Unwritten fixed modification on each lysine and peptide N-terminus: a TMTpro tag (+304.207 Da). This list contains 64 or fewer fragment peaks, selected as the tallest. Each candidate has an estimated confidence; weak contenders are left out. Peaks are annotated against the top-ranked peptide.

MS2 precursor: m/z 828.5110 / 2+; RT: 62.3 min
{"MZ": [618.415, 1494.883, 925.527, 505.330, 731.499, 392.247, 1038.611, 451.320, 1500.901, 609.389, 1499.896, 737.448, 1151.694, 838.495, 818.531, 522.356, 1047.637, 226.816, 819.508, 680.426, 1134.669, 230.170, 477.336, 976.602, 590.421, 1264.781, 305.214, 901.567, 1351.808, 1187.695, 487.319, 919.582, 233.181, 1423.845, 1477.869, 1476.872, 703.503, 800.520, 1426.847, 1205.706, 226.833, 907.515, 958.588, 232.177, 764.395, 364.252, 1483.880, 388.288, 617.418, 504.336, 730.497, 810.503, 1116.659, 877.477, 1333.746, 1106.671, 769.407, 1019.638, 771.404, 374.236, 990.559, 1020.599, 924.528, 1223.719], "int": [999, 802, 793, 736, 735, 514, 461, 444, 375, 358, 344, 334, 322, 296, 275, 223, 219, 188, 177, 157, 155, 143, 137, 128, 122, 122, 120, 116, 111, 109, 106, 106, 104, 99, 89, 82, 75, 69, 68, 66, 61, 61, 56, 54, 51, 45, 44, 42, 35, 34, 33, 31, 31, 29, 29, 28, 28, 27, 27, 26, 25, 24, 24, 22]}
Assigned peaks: y1 (451.320) | y2 (522.356) | y3 (609.389) | y4 (680.426) | y5 (737.448) | y6 (838.495) | y7 (925.527) | y8 (1038.611) | y9 (1151.694) | y10 (1264.781) | b1 (392.247) | b2 (505.330) | b3 (618.415) | b4 (731.499) | b5 (818.531) | b6 (919.582) | b7 (976.602) | b8 (1047.637) | b9 (1134.669) | b10 (1205.706) | y7-H2O (907.515) | y8-H2O (1020.599) | b2-H2O (487.319) | b5-H2O (800.520) | b6-H2O (901.567) | b7-H2O (958.588) | b9-H2O (1116.659) | b10-H2O (1187.695) | a1 (364.252) | a2 (477.336) | a3 (590.421) | a4 (703.503) | a8 (1019.638) | a9 (1106.671) | precursor-H2O 2+ (819.508) | intact tag (305.214)
Peptide: SIIISTGASAK
Probability correct: 0.99
Close rivals: n/a
Modifications: only the fixed ones; Molecular formula: C61[13C]14H132N14[15N]4O22; Mass error: -2.4 ppm; Backbone bonds with an ion: 10 of 10; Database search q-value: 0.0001; Protein: Thioredoxin reductase (trxB, Q6MQT7); Position in protein: 109-119; Precursor neutral mass: 1655.007 Da

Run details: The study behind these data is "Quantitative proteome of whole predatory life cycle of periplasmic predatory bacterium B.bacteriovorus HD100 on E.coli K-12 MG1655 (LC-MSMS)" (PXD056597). Derived from Bdellovibrio bacteriovorus HD100. Sample conditions: strain: HD100 and K-12 MG1655; material: cell pellet; genotype: wild type; medium: Ca/HEPES buffer. Protease: trypsin. MS used: Orbitrap Fusion Lumos.